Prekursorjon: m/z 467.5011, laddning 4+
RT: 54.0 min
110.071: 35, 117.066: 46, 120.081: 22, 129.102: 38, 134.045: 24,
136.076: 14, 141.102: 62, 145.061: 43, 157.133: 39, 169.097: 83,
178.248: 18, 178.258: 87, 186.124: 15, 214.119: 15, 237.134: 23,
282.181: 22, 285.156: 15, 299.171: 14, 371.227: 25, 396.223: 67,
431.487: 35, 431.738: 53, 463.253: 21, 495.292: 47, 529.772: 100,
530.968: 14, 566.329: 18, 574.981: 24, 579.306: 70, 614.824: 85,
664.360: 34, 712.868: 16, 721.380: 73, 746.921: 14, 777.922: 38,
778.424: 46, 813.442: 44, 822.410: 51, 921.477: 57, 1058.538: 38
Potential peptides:
  GSPAINVAVHVFRKAADD, probability 0.99
PTMs: none; Theoretical neutral mass: 1865.9748 Da; Intensity explained: 82%; From protein: Transthyretin (TTR, P02766); Species: Homo sapiens; Neutral mass: 1865.975 Da; Order not fixed by the main ion series: G1-S2, F12-D17
Identified fragments: imm(H) at 110.071, a2 at 117.066, imm(F) at 120.081, y1 at 134.045, internal-PA-CO at 141.102, b2 at 145.061, internal-PA at 169.097, a3 at 214.119, internal-VH at 237.134, internal-PAI at 282.181, internal-NVA at 285.156, internal-AIN at 299.171, internal-PAIN at 396.223, y16^4 at 431.487, y16^4 M+1 at 431.738, internal-PAINV at 495.292, y9^2 at 529.772, internal-PAINVA at 566.329, y16^3 at 574.981, y10^2 at 579.306, y11^2 at 614.824, y12^2 at 664.360, y13-NH3^2 at 712.868, y13^2 at 721.380, y14^2 at 777.922, y14^2 M+1 at 778.424, y15^2 at 813.442, y7 at 822.410, y8 at 921.477, y9 at 1058.538

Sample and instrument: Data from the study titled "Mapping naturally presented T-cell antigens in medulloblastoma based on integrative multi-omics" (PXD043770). The specimen is from Homo sapiens. Recorded for this sample: material: brain tumor tissue; clinical group: medulloblastoma; extract: HLA class II immunoprecipitation (Tü39 and L243). These are peptides measured without any protease digest. The measurements used Orbitrap Fusion Lumos as the mass spectrometer and HCD for fragmentation.